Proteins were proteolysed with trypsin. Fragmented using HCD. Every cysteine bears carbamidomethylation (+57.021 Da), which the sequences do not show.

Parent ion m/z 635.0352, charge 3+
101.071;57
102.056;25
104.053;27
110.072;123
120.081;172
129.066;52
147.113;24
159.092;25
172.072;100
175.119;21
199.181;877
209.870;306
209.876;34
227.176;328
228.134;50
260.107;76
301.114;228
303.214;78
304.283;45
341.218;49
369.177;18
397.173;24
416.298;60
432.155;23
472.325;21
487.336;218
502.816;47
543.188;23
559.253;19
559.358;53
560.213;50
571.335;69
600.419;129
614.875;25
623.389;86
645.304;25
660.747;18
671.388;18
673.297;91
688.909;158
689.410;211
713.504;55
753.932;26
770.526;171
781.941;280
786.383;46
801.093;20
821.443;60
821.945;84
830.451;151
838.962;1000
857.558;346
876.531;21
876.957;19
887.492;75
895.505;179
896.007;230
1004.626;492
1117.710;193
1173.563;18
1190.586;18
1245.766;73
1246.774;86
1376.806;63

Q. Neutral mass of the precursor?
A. 1902.084 Da, where the mass equals 3 times (m/z − 1.00728).

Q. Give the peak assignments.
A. 147.11 (y1), 303.21 (y2), 416.30 (y3), 487.34 (y4), 600.42 (y5), 713.50 (y6), 770.53 (y7), 857.56 (y8), 1004.63 (y9), 502.82 (y9^2), 1117.71 (y10), 559.36 (y10^2), 1245.77 (y11), 623.39 (y11^2), 1376.81 (y12), 688.91 (y12^2), 781.94 (y14^2), 838.96 (y15^2), 895.51 (y16^2), 227.18 (b2), 341.22 (b3), 786.38 (b7), 1190.59 (b11), 614.88 (y11-NH3^2), 830.45 (y15-NH3^2), 1173.56 (b11-NH3), 199.18 (a2), 172.07 (NG internal), 228.13 (LN internal), 260.11 (MQ internal), 301.11 (NGE internal), 432.16 (NGEM internal), 101.07 (immonium Q), 102.06 (immonium E), 104.05 (immonium M), 120.08 (immonium F), 689.41 (y12^2 isotope), 896.01 (y16^2 isotope), 1246.77 (y11 isotope)

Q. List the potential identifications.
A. ILNGEMQIFSGLIALRK (99%)